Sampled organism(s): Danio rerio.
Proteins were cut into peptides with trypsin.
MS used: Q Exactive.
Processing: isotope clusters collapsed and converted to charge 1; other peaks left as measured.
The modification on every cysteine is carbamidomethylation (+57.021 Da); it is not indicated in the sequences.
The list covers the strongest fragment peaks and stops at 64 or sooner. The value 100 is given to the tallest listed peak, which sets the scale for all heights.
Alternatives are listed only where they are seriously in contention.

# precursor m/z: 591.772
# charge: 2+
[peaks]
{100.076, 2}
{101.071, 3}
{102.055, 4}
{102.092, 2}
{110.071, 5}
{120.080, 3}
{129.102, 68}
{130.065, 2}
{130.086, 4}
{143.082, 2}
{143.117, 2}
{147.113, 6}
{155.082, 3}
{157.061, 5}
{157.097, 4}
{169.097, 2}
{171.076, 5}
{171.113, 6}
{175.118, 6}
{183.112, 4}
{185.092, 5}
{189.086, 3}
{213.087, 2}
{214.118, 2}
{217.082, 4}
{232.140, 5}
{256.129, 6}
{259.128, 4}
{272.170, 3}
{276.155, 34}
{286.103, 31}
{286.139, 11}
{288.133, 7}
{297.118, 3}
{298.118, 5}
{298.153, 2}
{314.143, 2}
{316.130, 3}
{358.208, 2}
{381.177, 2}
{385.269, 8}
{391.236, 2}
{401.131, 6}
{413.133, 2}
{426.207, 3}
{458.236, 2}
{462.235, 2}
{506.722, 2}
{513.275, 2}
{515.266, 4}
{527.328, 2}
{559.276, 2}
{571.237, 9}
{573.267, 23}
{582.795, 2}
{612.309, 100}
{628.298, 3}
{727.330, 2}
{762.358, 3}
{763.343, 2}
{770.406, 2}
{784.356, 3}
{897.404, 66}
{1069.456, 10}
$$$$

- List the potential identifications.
  IGDP(ox)GDPGPEGR
Estimated probability: 0.90

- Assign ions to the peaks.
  {"175.12": "y1 +R", "232.14": "y2 +G", "458.24": "y4 +PE", "612.31": "y6 +PG", "727.33": "y7 +D", "784.36": "y8 +G", "897.40": "y9 +P(ox)", "506.72": "y10(2+) +D", "1069.46": "y11 +G", "171.11": "b2 +IG", "286.14": "b3 +D", "571.24": "b6 +P(ox)GD", "381.18": "b4-H2O", "143.12": "a2", "143.08": "internal P(ox)G-CO", "155.08": "internal PG", "171.08": "internal P(ox)G", "185.09": "internal DP-CO", "213.09": "internal DP", "286.10": "internal GDP(ox)", "401.13": "internal DP(ox)GD", "102.06": "E immonium"}

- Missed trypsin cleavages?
  Missed cleavages: none.